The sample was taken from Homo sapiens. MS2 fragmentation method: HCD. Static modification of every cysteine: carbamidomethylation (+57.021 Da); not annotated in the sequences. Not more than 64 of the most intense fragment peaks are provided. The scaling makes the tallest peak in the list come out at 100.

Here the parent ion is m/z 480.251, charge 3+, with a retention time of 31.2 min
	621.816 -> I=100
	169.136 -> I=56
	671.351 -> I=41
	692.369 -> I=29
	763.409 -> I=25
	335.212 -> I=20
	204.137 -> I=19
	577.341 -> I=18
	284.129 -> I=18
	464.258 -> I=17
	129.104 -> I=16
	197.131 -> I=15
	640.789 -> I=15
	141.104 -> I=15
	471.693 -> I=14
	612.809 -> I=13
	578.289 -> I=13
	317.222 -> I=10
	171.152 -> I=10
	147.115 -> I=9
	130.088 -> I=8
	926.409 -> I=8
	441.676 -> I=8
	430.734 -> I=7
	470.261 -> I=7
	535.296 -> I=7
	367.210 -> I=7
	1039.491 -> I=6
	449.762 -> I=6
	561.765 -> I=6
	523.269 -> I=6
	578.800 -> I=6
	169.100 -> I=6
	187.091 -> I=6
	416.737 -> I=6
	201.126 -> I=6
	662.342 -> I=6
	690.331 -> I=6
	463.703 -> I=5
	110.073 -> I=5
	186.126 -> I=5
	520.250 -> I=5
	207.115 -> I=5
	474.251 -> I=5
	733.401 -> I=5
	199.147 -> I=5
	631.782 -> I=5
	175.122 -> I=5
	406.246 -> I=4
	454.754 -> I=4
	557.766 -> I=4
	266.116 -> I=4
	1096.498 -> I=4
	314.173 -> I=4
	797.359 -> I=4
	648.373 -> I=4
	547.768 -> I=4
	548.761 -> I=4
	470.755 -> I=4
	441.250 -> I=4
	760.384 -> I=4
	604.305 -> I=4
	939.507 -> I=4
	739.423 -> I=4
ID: PVSSEAERHELGK
Conf.: 0.99
Elemental formula: C60H99N19O22 | Theoretical neutral mass: 1437.7212 Da | Explained intensity: 46% | Protein: Endoplasmic reticulum-Golgi intermediate compartment protein 3 (ERGIC3, Q9Y282) | Protein positions: 114-126 | Protein's organism: Homo sapiens | Precursor neutral mass: 1437.731 Da
Peak assignments: 621.82 is y11^2+, 169.14 is a2, 671.35 is y12^2+, 204.14 is y2, 129.10 is y1-H2O, 197.13 is b2, 612.81 is y11-H2O^2+, 317.22 is y3, 147.12 is y1, 130.09 is y1-NH3, 470.26 is y8^2+, 561.77 is b10^2+, 662.34 is y12-H2O^2+, 110.07 is immonium H, 186.13 is y2-H2O, 474.25 is precursor-H2O^3+, 939.51 is y8